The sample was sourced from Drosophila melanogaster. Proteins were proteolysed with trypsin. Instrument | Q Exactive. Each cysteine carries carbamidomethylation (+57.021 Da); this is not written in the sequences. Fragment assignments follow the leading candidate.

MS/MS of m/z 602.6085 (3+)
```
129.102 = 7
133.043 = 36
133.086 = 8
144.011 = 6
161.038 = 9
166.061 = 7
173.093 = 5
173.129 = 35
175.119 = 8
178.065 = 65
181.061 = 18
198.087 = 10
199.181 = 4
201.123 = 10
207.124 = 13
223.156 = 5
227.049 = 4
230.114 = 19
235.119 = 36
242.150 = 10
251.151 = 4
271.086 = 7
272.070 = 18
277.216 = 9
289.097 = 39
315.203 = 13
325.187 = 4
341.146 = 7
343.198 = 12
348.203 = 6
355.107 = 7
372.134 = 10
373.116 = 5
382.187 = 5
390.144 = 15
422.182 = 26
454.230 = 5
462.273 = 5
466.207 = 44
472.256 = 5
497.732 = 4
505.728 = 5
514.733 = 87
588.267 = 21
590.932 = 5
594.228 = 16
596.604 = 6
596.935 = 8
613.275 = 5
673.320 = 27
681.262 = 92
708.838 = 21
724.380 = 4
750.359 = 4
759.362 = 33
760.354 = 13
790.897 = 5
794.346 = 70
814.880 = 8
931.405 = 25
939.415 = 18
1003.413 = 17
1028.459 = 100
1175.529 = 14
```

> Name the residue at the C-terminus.
Arginine, written R.

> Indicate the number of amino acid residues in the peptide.
Residue count: 16.

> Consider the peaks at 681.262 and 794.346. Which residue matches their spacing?
For a gap of 113.084, the match is leucine or isoleucine (L/I), with residue mass 113.084.

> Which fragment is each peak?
[(1028.459, "y9"), (681.262, "y6"), (514.733, "y9++"), (794.346, "y7"), (466.207, "y8++"), (289.097, "b2"), (133.043, "a1"), (235.119, "internal-PH"), (173.129, "internal-IS-CO"), (759.362, "y14++"), (673.320, "y12++"), (422.182, "y3"), (931.405, "y8"), (708.838, "y13++"), (588.267, "y10++"), (230.114, "internal-QT"), (272.070, "b2-NH3"), (594.228, "y5"), (390.144, "b3"), (1175.529, "y10"), (207.124, "internal-PH-CO"), (343.198, "internal-TAGL"), (372.134, "b3-H2O"), (201.123, "internal-IS"), (242.150, "internal-AGL"), (596.935, "parent-NH3+++"), (814.880, "y15-NH3++"), (175.119, "y1"), (271.086, "b2-H2O"), (596.604, "parent-H2O+++"), (348.203, "internal-PHI"), (373.116, "b3-NH3"), (613.275, "b6-H2O"), (505.728, "y9-H2O++"), (173.093, "internal-TA"), (382.187, "internal-FPH"), (223.156, "internal-HI-CO"), (497.732, "b9-H2O++"), (251.151, "internal-HI"), (750.359, "y14-H2O++")]

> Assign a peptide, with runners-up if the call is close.
1. CQTAGLFPHISGDCSR [99%]